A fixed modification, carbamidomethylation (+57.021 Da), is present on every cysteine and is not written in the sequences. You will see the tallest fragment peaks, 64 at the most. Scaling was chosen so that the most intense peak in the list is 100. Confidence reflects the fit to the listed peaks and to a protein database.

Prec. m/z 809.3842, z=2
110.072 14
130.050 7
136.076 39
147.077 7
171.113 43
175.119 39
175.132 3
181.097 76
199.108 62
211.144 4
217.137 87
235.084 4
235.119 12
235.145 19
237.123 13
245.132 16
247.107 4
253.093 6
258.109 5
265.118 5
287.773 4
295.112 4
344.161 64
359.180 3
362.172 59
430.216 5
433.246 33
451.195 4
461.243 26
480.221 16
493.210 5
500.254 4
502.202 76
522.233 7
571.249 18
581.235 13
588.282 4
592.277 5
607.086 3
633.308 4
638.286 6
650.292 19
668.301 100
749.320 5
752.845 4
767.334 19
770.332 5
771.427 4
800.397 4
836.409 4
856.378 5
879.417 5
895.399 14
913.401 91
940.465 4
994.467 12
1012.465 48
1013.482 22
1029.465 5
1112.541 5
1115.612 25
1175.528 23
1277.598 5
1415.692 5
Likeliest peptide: MLPTYVGSTPHGTEQ
How sure: confident
Mods: none | Chemical formula: C70H108N18O24S | Calculated mass: 1616.7505 Da | Precursor error: +2.1 ppm | Intensity explained: 68% | Protein: Hexokinase-3 (HK3, P52790) | Order not fixed by the main ion series: M1-L2, P3-T4, S8-T9, H11-E14
Assignments:
668.301 y6
913.401 y9
217.137 a2
181.097 internal PT-H2O
344.161 internal PTY-H2O
199.108 internal PT
362.172 internal PTY
1012.465 y10
171.113 internal PT-CO
136.076 immonium Y
1175.528 y11
650.292 y6-H2O
571.249 y5
245.132 b2
895.399 y9-H2O
110.072 immonium H
237.123 internal TY-CO
994.467 y10-H2O
235.119 internal PH
130.050 y1-NH3
522.233 internal PHGTE
147.077 y1
856.378 y8
265.118 internal TY
258.109 y2-H2O
247.107 internal TY-H2O
211.144 internal LP

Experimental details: The analysed material came from Homo sapiens. The spectra were recorded with HCD fragmentation.